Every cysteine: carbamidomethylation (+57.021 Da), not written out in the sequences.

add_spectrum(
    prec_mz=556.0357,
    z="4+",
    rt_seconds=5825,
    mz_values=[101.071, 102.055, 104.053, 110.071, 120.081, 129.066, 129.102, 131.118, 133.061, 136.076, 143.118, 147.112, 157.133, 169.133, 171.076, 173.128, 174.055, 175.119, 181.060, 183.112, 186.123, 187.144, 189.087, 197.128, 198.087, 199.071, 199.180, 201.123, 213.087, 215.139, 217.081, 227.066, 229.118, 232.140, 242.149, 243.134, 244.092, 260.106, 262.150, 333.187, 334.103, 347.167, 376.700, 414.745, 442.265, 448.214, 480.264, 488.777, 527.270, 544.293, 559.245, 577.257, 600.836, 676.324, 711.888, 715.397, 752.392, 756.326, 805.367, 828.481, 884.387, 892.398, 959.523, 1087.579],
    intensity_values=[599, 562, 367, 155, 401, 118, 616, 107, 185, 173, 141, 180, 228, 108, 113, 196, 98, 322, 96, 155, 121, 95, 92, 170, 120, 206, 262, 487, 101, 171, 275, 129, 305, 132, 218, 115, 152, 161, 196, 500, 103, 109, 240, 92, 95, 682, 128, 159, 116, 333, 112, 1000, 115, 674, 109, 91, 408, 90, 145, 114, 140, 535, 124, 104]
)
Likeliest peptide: KKLETDLMQLQSEVEDASR selected as M+1
ID confidence: probable
Modifications: none
Matched intensity: 64%
Measured neutral mass: 2220.114 Da (M+1 peak)
Residues whose order the peaks leave open: L3-D6
Ions assigned: 101.071 = imm Q, 102.055 = imm E, 104.053 = imm M, 129.102 = b(2)^2, 175.119 = y(1), 189.087 = int(TD-CO), 199.071 = int(TD-H2O), 201.123 = int(DL-CO), 215.139 = int(LE-CO), 217.081 = int(TD), 229.118 = int(DL), 242.149 = int(QL), 243.134 = int(LE), 260.106 = int(MQ), 262.150 = y(2), 333.187 = y(3), 414.745 = b(7)^2, 448.214 = y(4), 480.264 = b(8)^2, 544.293 = b(9)^2, 559.245 = y(5)-H2O, 577.257 = y(5), 600.836 = b(10)^2, 676.324 = y(6), 715.397 = b(6), 805.367 = y(7), 828.481 = b(7), 892.398 = y(8), 959.523 = b(8), 1087.579 = b(9)

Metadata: The analysed material came from Homo sapiens. The study tests whether neural progenitor cells derived from patient induced pluripotent stem cells model a homoplasmic MT-ATP6 mitochondrial DNA mutation, and uses them for phenotype-based drug screening. The proteomics runs profile seven cell samples, each measured as a single unfractionated run and as strong cation exchange fractions. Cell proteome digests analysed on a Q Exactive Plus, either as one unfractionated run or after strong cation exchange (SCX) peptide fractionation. Sample conditions: method: strong cation exchange fractionation; extract: strong cation exchange peptide fraction; fraction: SCX fraction 5. Digestion was done with trypsin. Fragmentation was carried out by HCD.